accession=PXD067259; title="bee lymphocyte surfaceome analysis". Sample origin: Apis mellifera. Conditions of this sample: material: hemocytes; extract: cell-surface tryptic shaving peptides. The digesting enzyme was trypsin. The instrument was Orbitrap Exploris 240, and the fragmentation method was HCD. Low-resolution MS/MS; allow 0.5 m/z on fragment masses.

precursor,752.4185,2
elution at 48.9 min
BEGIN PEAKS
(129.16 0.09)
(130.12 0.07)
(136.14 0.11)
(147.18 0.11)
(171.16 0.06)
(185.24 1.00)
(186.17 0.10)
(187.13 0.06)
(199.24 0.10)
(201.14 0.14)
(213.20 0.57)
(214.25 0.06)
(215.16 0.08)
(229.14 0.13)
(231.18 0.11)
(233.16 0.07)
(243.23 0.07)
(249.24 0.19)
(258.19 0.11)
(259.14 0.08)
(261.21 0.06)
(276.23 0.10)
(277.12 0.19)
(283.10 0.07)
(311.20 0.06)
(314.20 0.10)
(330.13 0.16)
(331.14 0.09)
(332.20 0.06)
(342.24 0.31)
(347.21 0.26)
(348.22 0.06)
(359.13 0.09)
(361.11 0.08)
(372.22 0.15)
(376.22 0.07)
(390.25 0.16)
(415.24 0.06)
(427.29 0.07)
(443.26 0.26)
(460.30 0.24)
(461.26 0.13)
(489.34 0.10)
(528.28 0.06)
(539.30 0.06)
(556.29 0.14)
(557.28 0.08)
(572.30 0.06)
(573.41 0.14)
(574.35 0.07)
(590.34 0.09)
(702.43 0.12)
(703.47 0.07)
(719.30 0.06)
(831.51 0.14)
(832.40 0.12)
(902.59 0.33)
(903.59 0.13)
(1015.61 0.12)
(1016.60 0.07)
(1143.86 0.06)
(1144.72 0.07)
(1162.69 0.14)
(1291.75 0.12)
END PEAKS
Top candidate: LVEFLAEEIIAEK
How sure: 99%
Modifications: none
Calculated mass: 1502.8232 Da
Share of listed intensity explained: 58%
Protein: Complement component 1 Q subcomponent-binding protein, mitochondrial (413762, A0A7M7R724)
Residues: 75-87
Measured neutral mass: 1502.822 Da
Specificity: one end was not made by the enzyme
Order not fixed by the main ion series: L1-V2
Explained peaks:
BEGIN PEAKS
(129.16 0.09) = y_1-H2O
(130.12 0.07) = ?
(136.14 0.11) = ?
(147.18 0.11) = y_1
(171.16 0.06) = ?
(185.24 1.00) = a_2
(186.17 0.10) = ?
(187.13 0.06) = ?
(199.24 0.10) = ?
(201.14 0.14) = ?
(213.20 0.57) = b_2
(214.25 0.06) = ?
(215.16 0.08) = ?
(229.14 0.13) = ?
(231.18 0.11) = ?
(233.16 0.07) = ?
(243.23 0.07) = ?
(249.24 0.19) = ?
(258.19 0.11) = y_2-H2O
(259.14 0.08) = ?
(261.21 0.06) = ?
(276.23 0.10) = y_2
(277.12 0.19) = ?
(283.10 0.07) = ?
(311.20 0.06) = ?
(314.20 0.10) = a_3
(330.13 0.16) = y_3-NH3
(331.14 0.09) = ?
(332.20 0.06) = ?
(342.24 0.31) = b_3
(347.21 0.26) = y_3
(348.22 0.06) = ?
(359.13 0.09) = ?
(361.11 0.08) = ?
(372.22 0.15) = ?
(376.22 0.07) = ?
(390.25 0.16) = ?
(415.24 0.06) = ?
(427.29 0.07) = ?
(443.26 0.26) = y_4-NH3
(460.30 0.24) = y_4
(461.26 0.13) = ?
(489.34 0.10) = b_4
(528.28 0.06) = ?
(539.30 0.06) = ?
(556.29 0.14) = y_5-NH3
(557.28 0.08) = ?
(572.30 0.06) = ?
(573.41 0.14) = y_5
(574.35 0.07) = ?
(590.34 0.09) = ?
(702.43 0.12) = y_6
(703.47 0.07) = y_6+i
(719.30 0.06) = ?
(831.51 0.14) = y_7
(832.40 0.12) = ?
(902.59 0.33) = y_8
(903.59 0.13) = y_8+i
(1015.61 0.12) = y_9
(1016.60 0.07) = ?
(1143.86 0.06) = ?
(1144.72 0.07) = y_10-H2O
(1162.69 0.14) = y_10
(1291.75 0.12) = y_11
END PEAKS